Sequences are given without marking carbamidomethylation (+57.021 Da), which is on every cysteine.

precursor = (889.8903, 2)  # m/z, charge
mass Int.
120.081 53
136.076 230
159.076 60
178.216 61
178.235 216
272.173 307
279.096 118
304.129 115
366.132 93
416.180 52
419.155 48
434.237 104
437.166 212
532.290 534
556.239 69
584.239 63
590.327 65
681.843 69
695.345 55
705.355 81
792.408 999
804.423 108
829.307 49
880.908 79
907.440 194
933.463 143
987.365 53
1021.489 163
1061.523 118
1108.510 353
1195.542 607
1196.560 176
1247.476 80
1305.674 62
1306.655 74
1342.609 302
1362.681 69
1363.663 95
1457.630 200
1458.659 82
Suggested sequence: ASYDFSSNDPYPYPR, 99%
Modified residues: none; Theoretical neutral mass: 1777.7584 Da; Precursor error: +4.3 ppm; Intensity explained: 74%; Bond coverage: 11 of 14; Protein: Neuroendocrine convertase 2 (Pcsk2, P21661); Position in protein: 184-198; Protein's organism: Mus musculus; Specificity: one end was not made by the enzyme; Stretches of unproven order: A1-S2, P12-Y13, P14-R15
Peak annotations: y6 792.408, y10 1195.542, y4 532.290, y9 1108.510, y2 272.173, y11 1342.609, imm(Y) 136.076, b4 437.166, y12 1457.630, y7 907.440, y8 1021.489, int YD 279.096, b3-H2O 304.129, int SYD 366.132, b11 1247.476, a5 556.239, b5 584.239, b2 159.076, y5 695.345, b9 987.365, imm(F) 120.081, b4-H2O 419.155

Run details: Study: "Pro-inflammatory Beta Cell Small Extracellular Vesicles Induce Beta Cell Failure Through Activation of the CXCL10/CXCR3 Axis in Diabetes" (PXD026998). The sample was obtained from Mus musculus. Experimental condition: strain: MIN6; material: small extracellular vesicles from beta cells. Enzymatic digestion was performed using trypsin. Instrument: Orbitrap Fusion Lumos; fragmentation: HCD.